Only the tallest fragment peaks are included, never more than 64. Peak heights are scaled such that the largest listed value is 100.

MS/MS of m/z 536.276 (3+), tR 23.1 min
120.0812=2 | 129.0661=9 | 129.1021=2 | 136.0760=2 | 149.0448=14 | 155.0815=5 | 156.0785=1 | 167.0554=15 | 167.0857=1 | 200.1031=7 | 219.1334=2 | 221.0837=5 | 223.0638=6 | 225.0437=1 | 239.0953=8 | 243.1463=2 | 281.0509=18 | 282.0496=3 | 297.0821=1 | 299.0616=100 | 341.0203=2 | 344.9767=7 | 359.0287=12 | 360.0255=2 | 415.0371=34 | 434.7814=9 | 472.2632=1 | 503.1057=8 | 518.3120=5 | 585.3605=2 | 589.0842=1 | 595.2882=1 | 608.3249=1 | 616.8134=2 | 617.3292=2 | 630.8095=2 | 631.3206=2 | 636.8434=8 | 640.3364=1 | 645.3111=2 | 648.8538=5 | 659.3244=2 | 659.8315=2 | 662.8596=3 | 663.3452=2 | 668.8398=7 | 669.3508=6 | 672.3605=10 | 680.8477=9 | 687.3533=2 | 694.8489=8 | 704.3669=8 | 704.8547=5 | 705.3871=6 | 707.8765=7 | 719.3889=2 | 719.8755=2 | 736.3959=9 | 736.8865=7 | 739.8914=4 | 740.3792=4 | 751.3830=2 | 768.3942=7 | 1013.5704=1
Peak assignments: 219.13 y2 +LS, 640.34 y11^2, 668.84 y12^2 +G, 704.37 y13^2 +A, 739.89 y14^2 +A, 768.39 y15^2 +G, 129.07 b2 +AG, 200.10 b3 +A, 616.81 b12^2, 645.31 b13^2 +G, 694.85 b14^2 +V, 751.38 b15^2 +L, 631.32 y11-H2O^2, 636.84 y12-CH4SO^2, 659.83 y12-H2O^2, 672.36 y13-CH4SO^2, 736.40 y15-CH4SO^2, 120.08 imm(F)
Proposed peptides:
1. AGAAGSRM[+15.9949]NFRPGVLS: 90%
2. AGAAGSRMNFRP[+15.9949]GVLS: 10%
Same sequence; the site is what is uncertain.
PTMs: oxidation on M8; Molecular formula: C67H111N23O21S; Explained intensity: 22%; Bond coverage: 9 of 15; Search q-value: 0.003; From protein: Inter-alpha-trypsin inhibitor heavy chain H4 (ITIH4, Q14624); Residues: 651-666; Taxon: Homo sapiens; Neutral mass: 1605.806 Da; Residues the ladder does not order: S6-P12

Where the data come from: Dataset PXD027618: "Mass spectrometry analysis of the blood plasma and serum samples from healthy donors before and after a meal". Species sampled: Homo sapiens. Healthy donors gave serum before a meal and 3, 5, 7 and 9 h after a meal to follow how microbiota-derived (non-human) peptides in the bloodstream change over time after food intake. Serum peptidomes were searched against a combined human and human-microbiota protein database. Experimental condition: material: blood serum; clinical group: healthy; extract: endogenous peptides (below 10 kDa ultrafiltrate, C18 desalted). No enzymatic digestion preceded the measurement of these peptides. Instrument = Q Exactive HF.